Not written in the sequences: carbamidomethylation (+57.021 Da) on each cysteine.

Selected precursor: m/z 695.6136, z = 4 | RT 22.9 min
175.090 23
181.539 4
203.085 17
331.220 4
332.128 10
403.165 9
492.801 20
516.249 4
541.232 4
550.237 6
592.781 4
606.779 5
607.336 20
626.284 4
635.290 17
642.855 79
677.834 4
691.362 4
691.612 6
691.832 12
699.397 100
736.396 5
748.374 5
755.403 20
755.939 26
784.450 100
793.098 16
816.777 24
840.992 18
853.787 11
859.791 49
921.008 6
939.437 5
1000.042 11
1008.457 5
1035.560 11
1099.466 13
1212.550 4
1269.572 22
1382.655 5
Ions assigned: 331.220 [y2 +RR], 492.801 [y9^2], 607.336 [y11^2 +ND], 642.855 [y12^2 +A], 699.397 [y13^2 +L], 755.939 [y14^2 +I], 784.450 [y15^2 +G], 840.992 [y16^2 +L], 921.008 [y17^2 +C], 1000.042 [y19^2 +GT], 1035.560 [y20^2 +A], 736.396 [y21^3 +H], 755.403 [y22^3 +G], 793.098 [y23^3 +I], 816.777 [y24^3 +A], 859.791 [y25^3 +E], 203.085 [b2 +AM], 332.128 [b3 +E], 403.165 [b4 +A], 516.249 [b5 +I], 939.437 [b10], 1099.466 [b11 +C], 550.237 [b11^2], 1212.550 [b12 +L], 606.779 [b12^2], 1269.572 [b13 +G], 635.290 [b13^2], 1382.655 [b14 +I], 691.832 [b14^2], 748.374 [b15^2 +L], 541.232 [b11-18^2], 626.284 [b13-18^2], 175.090 [a2], 691.362 [precursor-17^4], 691.612 [precursor-17^4 isotope]
Possible identities:
1. AMEAIGHAGTCLGILANDGVLLAAERR, 0.99
Mods: only the fixed ones
Formula: C117H199N37O37S2
Monoisotopic mass: 2778.4269 Da
Mass error: -0.6 ppm
Intensity explained: 96%
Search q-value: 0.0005
Protein: Proteasome subunit alpha type-4 (PSMA4, P25789)
Species: Homo sapiens
Neutral mass: 2778.425 Da

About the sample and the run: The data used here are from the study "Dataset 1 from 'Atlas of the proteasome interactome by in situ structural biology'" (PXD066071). This one is from Homo sapiens. Cells crosslinked with SDA and UV, streptavidin pull-down, TEV elution, digestion; peptides fractionated by size exclusion (Superdex 30) then SCX; Orbitrap Eclipse, BoxCar acquisition, optional FAIMS. Sample details: treatment: in situ SDA crosslinking with UV; fraction: SEC fraction 5. Proteins were digested with trypsin. MS used: Orbitrap Eclipse.